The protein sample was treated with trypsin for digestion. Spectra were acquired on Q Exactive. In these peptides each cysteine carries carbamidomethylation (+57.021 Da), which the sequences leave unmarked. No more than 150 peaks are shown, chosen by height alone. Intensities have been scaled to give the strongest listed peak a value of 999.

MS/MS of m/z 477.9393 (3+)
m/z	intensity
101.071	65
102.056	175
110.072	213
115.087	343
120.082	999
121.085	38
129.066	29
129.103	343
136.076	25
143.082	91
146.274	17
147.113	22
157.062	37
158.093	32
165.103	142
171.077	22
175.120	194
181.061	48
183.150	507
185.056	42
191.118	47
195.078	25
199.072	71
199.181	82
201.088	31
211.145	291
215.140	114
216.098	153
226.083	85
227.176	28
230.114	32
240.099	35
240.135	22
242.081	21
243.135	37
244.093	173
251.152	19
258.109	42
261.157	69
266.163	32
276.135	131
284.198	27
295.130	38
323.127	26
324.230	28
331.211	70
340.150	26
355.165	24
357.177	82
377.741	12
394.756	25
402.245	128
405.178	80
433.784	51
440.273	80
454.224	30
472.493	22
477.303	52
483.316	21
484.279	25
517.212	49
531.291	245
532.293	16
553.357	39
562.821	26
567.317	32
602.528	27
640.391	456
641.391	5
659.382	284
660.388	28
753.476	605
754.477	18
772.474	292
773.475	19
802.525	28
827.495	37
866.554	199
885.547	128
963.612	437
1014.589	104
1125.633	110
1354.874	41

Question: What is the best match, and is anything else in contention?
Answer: AAFQEILKEAVGR (prob. 99%)

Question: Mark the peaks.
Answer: 175.120 -> y1 | 331.211 -> y3 | 402.245 -> y4 | 531.291 -> y5 | 659.382 -> y6 | 772.474 -> y7 | 885.547 -> y8 | 1014.589 -> y9 | 143.082 -> b2 | 158.093 -> y1-NH3 | 1125.633 -> y10-NH3 | 562.821 -> y10-H2O²⁺ | 115.087 -> a2 | 405.178 -> int(FQE) | 484.279 -> int(QEIL) | 101.071 -> imm. Q | 102.056 -> imm. E | 120.082 -> imm. F | 121.085 -> imm. F 13C | 532.293 -> y5 13C | 660.388 -> y6 13C | 773.475 -> y7 13C
Likely also present: NEIIPIISLHKR (3+, m/z 478.30): 244.093 -> b2 | 357.177 -> b3 | 440.273 -> y3 | 553.357 -> y4 | 567.317 -> b5 | 640.391 -> y5 | 753.476 -> y6 | 866.554 -> y7 | 963.612 -> y8